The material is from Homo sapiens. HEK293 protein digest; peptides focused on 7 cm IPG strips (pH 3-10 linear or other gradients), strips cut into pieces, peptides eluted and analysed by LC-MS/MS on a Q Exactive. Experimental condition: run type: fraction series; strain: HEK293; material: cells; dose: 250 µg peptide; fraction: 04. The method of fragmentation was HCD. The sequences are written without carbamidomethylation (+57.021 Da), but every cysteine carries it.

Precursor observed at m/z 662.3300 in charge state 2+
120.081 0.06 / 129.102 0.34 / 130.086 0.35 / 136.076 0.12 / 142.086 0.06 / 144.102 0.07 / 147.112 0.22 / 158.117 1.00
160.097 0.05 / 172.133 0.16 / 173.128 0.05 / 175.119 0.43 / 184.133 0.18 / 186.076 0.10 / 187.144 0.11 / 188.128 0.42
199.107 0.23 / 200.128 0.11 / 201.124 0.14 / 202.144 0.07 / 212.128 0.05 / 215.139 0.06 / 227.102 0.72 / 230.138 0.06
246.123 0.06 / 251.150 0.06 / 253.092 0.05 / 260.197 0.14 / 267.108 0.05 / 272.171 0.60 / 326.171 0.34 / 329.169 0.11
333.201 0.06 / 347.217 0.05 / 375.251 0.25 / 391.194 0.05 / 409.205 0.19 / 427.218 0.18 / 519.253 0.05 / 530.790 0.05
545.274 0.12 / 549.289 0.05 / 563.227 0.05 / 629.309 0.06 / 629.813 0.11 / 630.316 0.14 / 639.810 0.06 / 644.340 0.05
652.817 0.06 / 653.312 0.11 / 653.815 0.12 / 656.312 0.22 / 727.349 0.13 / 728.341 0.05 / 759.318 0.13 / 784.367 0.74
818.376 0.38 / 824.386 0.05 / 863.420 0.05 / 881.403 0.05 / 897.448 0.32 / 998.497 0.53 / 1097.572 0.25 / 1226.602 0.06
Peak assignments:
175.119 y1 +R
391.194 y3 +TD
519.253 y4 +Q
656.312 y5 +H
727.349 y6 +A
784.367 y7 +G
897.448 y8 +I
998.497 y9 +T
1097.572 y10 +V
549.289 y10²⁺
1226.602 y11 +E
227.102 b2 +PE
326.171 b3 +V
427.218 b4 +T
409.205 b4-H2O
199.107 a2
653.815 precursor-NH3²⁺
173.128 internal-VT-CO
187.144 internal-TI-CO
201.124 internal-VT
215.139 internal-TI
Call: PEVTIGAHQTDR
Conf.: 90%
Modified residues: none | Molecular formula: C55H90N18O20 | Calculated mass: 1322.6579 Da | Bond coverage: 10 of 11 | Residues whose order the peaks leave open: T10-D11